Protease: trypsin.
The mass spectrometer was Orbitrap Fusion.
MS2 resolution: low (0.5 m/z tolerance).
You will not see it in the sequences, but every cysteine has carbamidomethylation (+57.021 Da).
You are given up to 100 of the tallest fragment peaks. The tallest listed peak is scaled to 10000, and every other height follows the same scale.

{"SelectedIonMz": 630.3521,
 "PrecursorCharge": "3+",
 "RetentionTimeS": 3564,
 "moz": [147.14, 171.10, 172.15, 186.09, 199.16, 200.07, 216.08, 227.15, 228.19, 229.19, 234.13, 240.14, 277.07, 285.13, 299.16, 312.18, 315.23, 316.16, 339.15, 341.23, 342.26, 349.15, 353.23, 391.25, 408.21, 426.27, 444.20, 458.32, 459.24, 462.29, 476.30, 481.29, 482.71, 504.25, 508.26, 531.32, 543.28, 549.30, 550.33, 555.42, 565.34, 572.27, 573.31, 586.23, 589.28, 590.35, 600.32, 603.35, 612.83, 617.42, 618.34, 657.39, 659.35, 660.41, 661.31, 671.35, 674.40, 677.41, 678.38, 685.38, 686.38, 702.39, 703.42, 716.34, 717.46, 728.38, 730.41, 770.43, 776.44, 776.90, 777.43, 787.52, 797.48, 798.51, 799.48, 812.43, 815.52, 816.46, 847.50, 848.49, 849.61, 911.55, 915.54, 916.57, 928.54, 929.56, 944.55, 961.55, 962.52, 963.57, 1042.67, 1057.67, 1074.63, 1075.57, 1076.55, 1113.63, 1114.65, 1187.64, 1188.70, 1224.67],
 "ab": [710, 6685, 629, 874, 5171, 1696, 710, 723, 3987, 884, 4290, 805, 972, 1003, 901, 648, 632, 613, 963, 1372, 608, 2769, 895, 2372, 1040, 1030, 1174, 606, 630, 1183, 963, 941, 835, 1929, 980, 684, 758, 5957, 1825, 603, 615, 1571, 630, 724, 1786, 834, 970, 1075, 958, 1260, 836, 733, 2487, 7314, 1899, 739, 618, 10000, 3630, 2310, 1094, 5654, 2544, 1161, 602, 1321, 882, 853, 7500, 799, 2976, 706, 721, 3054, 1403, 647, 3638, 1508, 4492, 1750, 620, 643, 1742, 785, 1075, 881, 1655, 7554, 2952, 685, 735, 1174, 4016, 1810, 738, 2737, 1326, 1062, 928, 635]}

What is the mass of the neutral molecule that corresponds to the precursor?
The neutral mass is 1888.034 Da, from (m/z − 1.00728) × 3.

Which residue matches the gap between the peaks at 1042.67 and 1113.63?
Gap: 70.96 | Match: alanine (A) | Residue mass: 71.04

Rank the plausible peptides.
VVFENLLLNAVQSIDSK (0.99)

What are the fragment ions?
ion	m/z
y_1	147.14
y_2	234.13
y_3	349.15
y_4	462.29
y_5	549.30
y_6	677.41
y_6++	339.15
y_7	776.44
y_8	847.50
y_9	961.55
y_9++	481.29
y_10	1074.63
y_11	1187.64
b_2	199.16
b_5	589.28
b_6	702.39
b_7	815.52
b_8	928.54
b_9	1042.67
b_10	1113.63
y_2-H2O	216.08
y_5-H2O	531.32
y_6-H2O	659.35
b_5-NH3	572.27
b_6-NH3	685.38
b_7-H2O	797.48
b_8-NH3	911.55
a_2	171.10
a_6	674.40
a_7	787.52
y_5 13C	550.33
b_5-NH3 13C	573.31
b_5 13C	590.35
y_6 13C	678.38
b_6-NH3 13C	686.38
b_6 13C	703.42
b_7 13C	816.46
y_8 13C	848.49
y_9 13C	962.52
y_10 13C	1075.57
b_10 13C	1114.65
y_11 13C	1188.70

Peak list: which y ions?
y1, y2, y3, y4, y5, y6, y7, y8, y9, y10 and y11.